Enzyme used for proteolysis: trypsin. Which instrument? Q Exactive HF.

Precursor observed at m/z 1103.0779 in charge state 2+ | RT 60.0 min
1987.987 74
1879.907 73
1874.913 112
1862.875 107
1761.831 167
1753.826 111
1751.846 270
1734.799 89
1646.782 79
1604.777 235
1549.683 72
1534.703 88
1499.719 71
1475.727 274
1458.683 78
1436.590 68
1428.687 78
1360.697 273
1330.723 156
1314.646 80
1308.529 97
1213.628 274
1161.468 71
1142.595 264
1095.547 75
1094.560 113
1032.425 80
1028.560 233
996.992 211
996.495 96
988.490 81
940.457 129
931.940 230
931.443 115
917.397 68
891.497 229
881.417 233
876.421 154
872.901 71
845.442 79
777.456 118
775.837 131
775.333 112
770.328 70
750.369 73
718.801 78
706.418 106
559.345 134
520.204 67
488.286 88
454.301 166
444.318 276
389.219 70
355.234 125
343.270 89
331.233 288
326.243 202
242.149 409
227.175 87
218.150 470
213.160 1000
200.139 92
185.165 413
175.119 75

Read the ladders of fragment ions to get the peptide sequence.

Since the precursor at m/z 1103.0779 has charge 2+, its neutral mass is 2204.141 Da.

y ladder from the C-terminus, baseline water + proton = 19.018:
y2 218.150: +199.132 = maybe A + K; order not shown
y3 331.233: +113.083 = L/I
y4 444.318: +113.085 = L/I
y5 559.345: +115.027 = D
y6 706.418: +147.073 = F
y7 777.456: +71.038 = A
y8 891.497: +114.041 = N
y9 1028.560: +137.063 = H
y10 1142.595: +114.035 = N
y11 1213.628: +71.033 = A
y12 1360.697: +147.069 = F
y13 1475.727: +115.030 = D
y14 1604.777: +129.050 = E
y15 1751.846: +147.069 = F
y16 1879.907: +128.061 = Q
Going from the last y ion to the whole peptide (MH+): 325.24 = a gap (residues unknown)

b ladder, read from the N-terminal end, beginning with a proton (1.007):
b2 213.160: +212.153 = maybe L/I + V; order not shown
b3 326.243: +113.083 = L/I
b4 454.301: +128.058 = Q
b? 845.442: +391.141 = a gap (residues unknown)
b? 1314.646: +469.204 = a gap (residues unknown)
b? 1428.687: +114.041 = N
b? 1499.719: +71.032 = A
b? 1646.782: +147.063 = F
b? 1987.987: +341.205 = a gap (residues unknown)
From the last b ion to the whole peptide (MH+ - H2O): 199.15 = maybe A + K; order not shown

So far the sequence reads <gap 212.153>LQFEDFANHNAFDLL<gap 199.132>, with masses in place of the unread parts. L = Leu or Ile.

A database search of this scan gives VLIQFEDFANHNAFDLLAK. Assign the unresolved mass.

- VL: calculated 212.152, observed 212.153
- AK: calculated 199.132, observed 199.132
Total: 2204.127 Da calculated, 2204.141 Da from the precursor.

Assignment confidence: 0.90
Assignments: 213.160: b2; 218.150: y2; 185.165: a2; 242.149: internal IQ; 331.233: y3; 444.318: y4; 1475.727: y13; 1213.628: y11; 1360.697: y12; 1751.846: y15; 1142.595: y10; 1604.777: y14; 881.417: b15++; 1028.560: y9; 931.940: y16-NH3++; 891.497: y8; 996.992: y17++; 326.243: b3; 1761.831: b15; 454.301: b4; 876.421: y15++; 559.345: y5; 940.457: y16++; 355.234: internal LIQ; 777.456: y7; 931.443: y16-H2O++; 1094.560: prec-NH3++; 1874.913: b16; 1862.875: y16-NH3; 706.418: y6; 200.139: y2-H2O; 1734.799: y15-NH3; 227.175: internal LI; 988.490: y17-NH3++; 1314.646: b11; 845.442: b7; 1646.782: b14; 1428.687: b12; 1458.683: y13-NH3; 1987.987: b17; 1879.907: y16; 750.369: b13++; 872.901: b15-NH3++; 1499.719: b13; 389.219: internal IQF; 520.204: internal QFED